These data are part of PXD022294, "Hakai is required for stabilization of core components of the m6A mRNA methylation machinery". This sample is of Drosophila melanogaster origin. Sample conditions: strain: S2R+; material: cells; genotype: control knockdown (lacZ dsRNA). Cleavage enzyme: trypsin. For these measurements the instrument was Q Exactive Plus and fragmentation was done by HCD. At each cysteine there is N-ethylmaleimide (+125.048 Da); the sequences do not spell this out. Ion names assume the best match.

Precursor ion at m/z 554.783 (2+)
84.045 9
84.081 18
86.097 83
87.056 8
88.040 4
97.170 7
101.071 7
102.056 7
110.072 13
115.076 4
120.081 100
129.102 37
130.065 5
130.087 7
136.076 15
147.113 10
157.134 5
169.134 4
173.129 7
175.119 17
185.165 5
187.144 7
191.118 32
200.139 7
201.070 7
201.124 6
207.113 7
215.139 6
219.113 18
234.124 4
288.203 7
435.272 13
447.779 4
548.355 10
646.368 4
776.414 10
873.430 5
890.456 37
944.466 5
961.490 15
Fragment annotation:
175.12: y1
288.20: y2
435.27: y3
548.36: y4
776.41: y5
890.46: y6
961.49: y7
219.11: b2
873.43: y6-NH3
944.47: y7-NH3
191.12: a2
86.10: Imm-L/I
87.06: Imm-N
120.08: Imm-F
Call: FANCIFLR
Estimated confidence: confident
Modified residues: only the fixed ones
Elemental formula: C52H77N13O12S
Explained intensity: 63%
Backbone bonds with an ion: 7 of 7
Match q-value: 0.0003
Source protein: GH15225p (Ulp1, Q9VWK5)
Precursor neutral mass: 1107.551 Da
Stretches of unproven order: none